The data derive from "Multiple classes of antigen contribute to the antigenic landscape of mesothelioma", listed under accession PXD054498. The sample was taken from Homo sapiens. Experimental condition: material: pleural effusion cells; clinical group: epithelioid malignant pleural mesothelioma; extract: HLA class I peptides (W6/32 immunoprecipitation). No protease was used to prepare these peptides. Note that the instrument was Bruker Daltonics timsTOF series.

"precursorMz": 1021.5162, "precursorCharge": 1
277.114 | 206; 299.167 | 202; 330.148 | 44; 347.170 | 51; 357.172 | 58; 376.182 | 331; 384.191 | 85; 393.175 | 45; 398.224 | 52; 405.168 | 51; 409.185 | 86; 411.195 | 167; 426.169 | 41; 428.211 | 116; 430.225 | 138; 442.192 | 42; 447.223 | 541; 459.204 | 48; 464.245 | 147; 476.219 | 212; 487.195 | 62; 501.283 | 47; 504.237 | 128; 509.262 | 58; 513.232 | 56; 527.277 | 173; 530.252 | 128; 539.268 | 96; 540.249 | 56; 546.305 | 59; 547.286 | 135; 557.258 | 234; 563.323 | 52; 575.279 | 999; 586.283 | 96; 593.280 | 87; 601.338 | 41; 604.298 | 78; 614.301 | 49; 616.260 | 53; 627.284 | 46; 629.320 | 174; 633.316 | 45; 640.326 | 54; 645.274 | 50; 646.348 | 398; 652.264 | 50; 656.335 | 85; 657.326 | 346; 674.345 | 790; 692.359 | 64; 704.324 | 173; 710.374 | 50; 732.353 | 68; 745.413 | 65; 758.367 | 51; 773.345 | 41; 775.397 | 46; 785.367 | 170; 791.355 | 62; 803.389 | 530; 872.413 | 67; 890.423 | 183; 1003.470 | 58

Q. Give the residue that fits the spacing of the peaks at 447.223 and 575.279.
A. Spacing 128.056 -> glutamine (Q), residue mass 128.059.

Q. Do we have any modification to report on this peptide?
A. None.

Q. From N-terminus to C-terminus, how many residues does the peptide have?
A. Its length is 9 residues.

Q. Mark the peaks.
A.
y6+	646.348
y7+	745.413
b2+	277.114
b3+	376.182
b4+	447.223
b5+	575.279
b6+	674.345
b7+	803.389
b8+	890.423
y6-NH3+	629.320
b5-H2O+	557.258
b6-H2O+	656.335
b6-NH3+	657.326
b7-H2O+	785.367
b8-H2O+	872.413
a5+	547.286
a7+	775.397
int. VAQ	299.167
int. QVE	357.172
int. EVAQ	428.211

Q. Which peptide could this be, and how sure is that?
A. FEVAQVESL (99%)

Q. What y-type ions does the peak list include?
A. y6 and y7.

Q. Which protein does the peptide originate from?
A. Nucleoprotein TPR (TPR, P12270), residues 1214 to 1222.

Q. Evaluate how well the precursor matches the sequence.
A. The mass error is -3.8 ppm, as the calculated m/z is 1021.5201.